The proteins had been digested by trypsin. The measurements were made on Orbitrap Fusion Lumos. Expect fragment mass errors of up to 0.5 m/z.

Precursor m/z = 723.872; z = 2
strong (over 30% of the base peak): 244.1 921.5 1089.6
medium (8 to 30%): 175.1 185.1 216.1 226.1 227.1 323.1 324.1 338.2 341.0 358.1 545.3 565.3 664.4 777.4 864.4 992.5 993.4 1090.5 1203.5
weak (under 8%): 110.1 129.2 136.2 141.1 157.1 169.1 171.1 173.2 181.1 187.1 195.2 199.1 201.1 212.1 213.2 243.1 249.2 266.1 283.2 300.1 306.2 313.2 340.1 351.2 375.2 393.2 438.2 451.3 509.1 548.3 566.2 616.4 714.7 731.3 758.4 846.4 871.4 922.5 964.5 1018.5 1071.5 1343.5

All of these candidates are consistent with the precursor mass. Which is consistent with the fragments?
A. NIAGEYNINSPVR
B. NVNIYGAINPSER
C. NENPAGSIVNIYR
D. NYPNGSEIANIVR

Candidate C, NENPAGSIVNIYR. Matched b and y fragment ions: 1 for A, 2 for B, 14 for C and 3 for D.

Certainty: 0.99
Ions assigned:
mz,ion
1089.6,y10
244.1,b2
921.5,y8
992.5,y9
664.4,y5
358.1,b3
226.1,b2-H2O
545.3,y10(2+)
216.1,a2
565.3,y4
777.4,y6
175.1,y1
864.4,y7
993.4,y9 13C
1090.5,y10 13C
341.0,b3-NH3
1203.5,y11
338.2,y2
922.5,y8 13C
509.1,b5-NH3
548.3,y4-NH3
846.4,y7-H2O
451.3,y3
157.1,y1-H2O
1071.5,y10-H2O
340.1,b3-H2O
438.2,b4-NH3
136.2,immonium Y